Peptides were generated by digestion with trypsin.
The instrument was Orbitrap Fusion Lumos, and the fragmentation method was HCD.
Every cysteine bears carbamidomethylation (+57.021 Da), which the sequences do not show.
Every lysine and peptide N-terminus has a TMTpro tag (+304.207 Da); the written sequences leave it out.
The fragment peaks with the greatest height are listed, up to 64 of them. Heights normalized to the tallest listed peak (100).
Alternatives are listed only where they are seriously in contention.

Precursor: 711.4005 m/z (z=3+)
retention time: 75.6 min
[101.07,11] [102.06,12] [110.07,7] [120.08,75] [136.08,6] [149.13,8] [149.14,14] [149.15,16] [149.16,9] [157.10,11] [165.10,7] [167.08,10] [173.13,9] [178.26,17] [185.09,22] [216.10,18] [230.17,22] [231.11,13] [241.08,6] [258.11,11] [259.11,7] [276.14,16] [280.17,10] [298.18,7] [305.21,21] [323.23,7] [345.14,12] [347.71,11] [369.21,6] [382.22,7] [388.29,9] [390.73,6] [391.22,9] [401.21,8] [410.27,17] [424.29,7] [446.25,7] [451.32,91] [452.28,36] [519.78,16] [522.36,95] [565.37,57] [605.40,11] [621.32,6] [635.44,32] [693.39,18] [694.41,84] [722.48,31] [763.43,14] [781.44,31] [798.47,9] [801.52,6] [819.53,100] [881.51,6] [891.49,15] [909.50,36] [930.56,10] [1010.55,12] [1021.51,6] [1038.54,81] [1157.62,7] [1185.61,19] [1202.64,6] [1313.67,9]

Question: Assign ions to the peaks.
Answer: 101.07: imm(Q) | 102.06: imm(E) | 120.08: imm(F) | 157.10: int PS-CO | 167.08: int PS-H2O | 185.09: int PS | 216.10: int SQ | 258.11: int QE | 276.14: int FQ | 280.17: int PSI-H2O | 298.18: int PSI | 305.21: whole tag | 345.14: int ESQ | 369.21: int PSIA | 410.27: y5++ | 424.29: a1 | 451.32: y1 | 452.28: b1 | 522.36: y2 | 565.37: b2 | 635.44: y3 | 694.41: b3 | 722.48: y4 | 763.43: b4-H2O | 781.44: b4 | 801.52: y5-H2O | 819.53: y5 | 881.51: a5 | 891.49: b5-H2O | 909.50: b5 | 930.56: y6-NH3 | 1010.55: a6 | 1021.51: b6-NH3 | 1038.54: b6 | 1157.62: a7 | 1185.61: b7 | 1313.67: b8

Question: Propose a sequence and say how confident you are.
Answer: FLESQEFQPSIAK
Conf.: high

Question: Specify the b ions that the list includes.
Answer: b1, b2, b3, b4, b5, b6, b7 and b8.

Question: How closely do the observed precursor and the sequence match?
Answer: By calculation the m/z is 711.4010, which means an error of -0.6 ppm.

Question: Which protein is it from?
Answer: Serine/threonine-protein phosphatase 2A 56 kDa regulatory subunit epsilon isoform (Ppp2r5e, Q61151), residues 161 to 173.